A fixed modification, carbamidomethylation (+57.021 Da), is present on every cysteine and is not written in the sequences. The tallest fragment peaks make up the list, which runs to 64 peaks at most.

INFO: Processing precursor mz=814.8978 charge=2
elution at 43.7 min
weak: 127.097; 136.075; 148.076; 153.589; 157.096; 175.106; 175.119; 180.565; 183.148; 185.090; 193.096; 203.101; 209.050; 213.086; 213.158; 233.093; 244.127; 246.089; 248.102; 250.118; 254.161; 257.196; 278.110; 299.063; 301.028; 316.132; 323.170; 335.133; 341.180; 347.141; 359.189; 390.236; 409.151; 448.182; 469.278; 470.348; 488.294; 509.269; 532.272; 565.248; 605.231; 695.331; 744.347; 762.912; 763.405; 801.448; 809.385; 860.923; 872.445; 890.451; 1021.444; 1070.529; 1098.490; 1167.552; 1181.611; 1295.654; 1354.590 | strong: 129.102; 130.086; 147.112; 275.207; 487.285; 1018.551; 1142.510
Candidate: TTMNYPIIADPDKK + a sodium ion in place of a proton (+21.982 Da) (site open) - very likely
Source protein: Peroxiredoxin (bcp3, A0A0K2GCR5) | Location: 90-103 | Observed mass: 1627.781 Da
What each peak is: y1-H2O at 129.102, y1-NH3 at 130.086, Imm-Y at 136.075, y1 at 147.112, a2 at 175.106, b2-H2O at 185.090, b2 at 203.101, AD(na) internal at 209.050, PD internal at 213.086, TM internal at 233.093, DK internal at 244.127, MN internal at 246.089, NY-CO internal at 250.118, y2-H2O at 257.196, y2 at 275.207, NY internal at 278.110, b3-H2O at 316.132, PDK internal at 341.180, y3 at 390.236, MNY internal at 409.151, b4 at 448.182, y4-H2O at 469.278, y4 at 487.285, PIIAD(na) internal at 532.272, y6 at 695.331, y9 at 1018.551, b10 at 1142.510, y10 at 1181.611, y11 at 1295.654, b12 at 1354.590

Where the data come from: The biological source of the sample is Nitrospira moscoviensis. Sample details: run type: fraction series; strain: M-1; genome: NZ_CP011801.1; material: cells; medium: NOB mineral salts medium with nitrite; setting: membrane bioreactor, steady state; extract: soluble protein fraction, high pH reversed-phase fractionated; fraction: high pH fraction 3. The peptides come from proteins digested with trypsin. The spectra were recorded on Q Exactive.